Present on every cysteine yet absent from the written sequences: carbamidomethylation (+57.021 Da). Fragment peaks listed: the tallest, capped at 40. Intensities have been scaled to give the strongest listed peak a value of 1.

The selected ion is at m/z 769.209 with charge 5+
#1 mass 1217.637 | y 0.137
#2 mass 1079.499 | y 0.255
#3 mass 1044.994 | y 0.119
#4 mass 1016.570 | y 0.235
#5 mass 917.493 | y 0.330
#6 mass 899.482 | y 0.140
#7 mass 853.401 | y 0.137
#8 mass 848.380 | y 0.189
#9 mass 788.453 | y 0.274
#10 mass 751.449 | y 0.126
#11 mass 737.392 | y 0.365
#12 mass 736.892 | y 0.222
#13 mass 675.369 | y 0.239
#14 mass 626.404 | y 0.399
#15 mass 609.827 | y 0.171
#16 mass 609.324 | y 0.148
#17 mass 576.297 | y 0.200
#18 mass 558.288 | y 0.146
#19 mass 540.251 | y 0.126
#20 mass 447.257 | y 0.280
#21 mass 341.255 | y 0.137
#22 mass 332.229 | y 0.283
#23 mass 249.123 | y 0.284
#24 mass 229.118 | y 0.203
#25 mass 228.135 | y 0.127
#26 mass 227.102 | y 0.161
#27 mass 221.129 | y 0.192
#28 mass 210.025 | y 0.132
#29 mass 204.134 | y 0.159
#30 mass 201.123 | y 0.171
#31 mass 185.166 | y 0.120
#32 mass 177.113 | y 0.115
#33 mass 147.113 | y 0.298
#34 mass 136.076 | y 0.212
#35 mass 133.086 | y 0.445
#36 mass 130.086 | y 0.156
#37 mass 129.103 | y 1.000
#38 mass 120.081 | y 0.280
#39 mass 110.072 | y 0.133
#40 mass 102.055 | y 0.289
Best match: KLVWVPSDKSGFEPASLKEEVGEEAIVELVEN(deam)GKK - 0.90
Calculated monoisotopic mass: 3841.0037 Da
Explained intensity: 61%
From protein: Myosin-9 (MYH9, P35579)
Protein positions: 30-64
Species: Homo sapiens
Precursor neutral mass: 3841.009 Da
Explained peaks: E immonium 102.055 | F immonium 120.081 | y1-H2O 129.103 | y1-NH3 130.086 | y1 147.113 | int SL 201.123 | int EP 227.102 | int EV 229.118 | y3 332.229 | b3 341.255 | y4 447.257 | y5-H2O 558.288 | y5 576.297 | b5 626.404 | y6 675.369 | b13^2+ 737.392 | y7 788.453 | y8-H2O 899.482 | y8 917.493 | y9 1016.570

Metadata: This sample is of Homo sapiens origin. Experimental condition: material: peripheral blood mononuclear cells; treatment: inflammatory stimulation; extract: cytoplasmic protein fraction; method: Q Exactive, shotgun LC-MS/MS. Proteolysis: trypsin. Precursors were fragmented using HCD.